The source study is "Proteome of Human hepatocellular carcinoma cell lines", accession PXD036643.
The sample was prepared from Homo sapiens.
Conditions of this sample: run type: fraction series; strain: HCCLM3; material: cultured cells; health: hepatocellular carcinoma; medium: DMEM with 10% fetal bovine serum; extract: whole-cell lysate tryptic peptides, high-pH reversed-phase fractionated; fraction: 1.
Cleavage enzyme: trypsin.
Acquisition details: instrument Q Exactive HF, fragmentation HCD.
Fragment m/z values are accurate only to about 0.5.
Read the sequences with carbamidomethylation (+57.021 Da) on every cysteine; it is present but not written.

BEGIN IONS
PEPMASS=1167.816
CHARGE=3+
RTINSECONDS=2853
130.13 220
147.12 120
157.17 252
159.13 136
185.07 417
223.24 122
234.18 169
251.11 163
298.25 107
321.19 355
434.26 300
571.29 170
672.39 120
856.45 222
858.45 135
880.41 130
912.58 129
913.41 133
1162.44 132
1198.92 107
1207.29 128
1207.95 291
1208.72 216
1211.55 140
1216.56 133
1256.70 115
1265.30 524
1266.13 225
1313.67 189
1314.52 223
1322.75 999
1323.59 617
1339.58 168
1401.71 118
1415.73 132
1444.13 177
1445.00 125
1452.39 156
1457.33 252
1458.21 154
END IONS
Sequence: IALESEGRPEEQMESDNCSGGDDDWTHLSSK with a sodium ion in place of a proton (+21.982 Da) (unlocalised) (0.90)
From protein: Sequestosome-1 (SQSTM1, Q13501) | Organism: Homo sapiens | Measured neutral mass: 3500.426 Da
Identified fragments: b24++ 1322.75 | b23++ 1265.30 | b2+ 185.07 | y3+ 321.19 | y4+ 434.26 | b22++ 1207.95 | a2+ 157.17 | b8+ 856.45 | y1-NH3+ 130.13 | b24-H2O++ 1313.67 | y5+ 571.29 | y2+ 234.18 | y12+ 1339.58 | b11+ 1211.55 | immonium W 159.13 | y7+ 858.45 | b25++ 1415.73 | y1+ 147.12 | y6+ 672.39 | y24++ 1401.71 | b3+ 298.25 | b22-NH3++ or b22-H2O++ 1198.92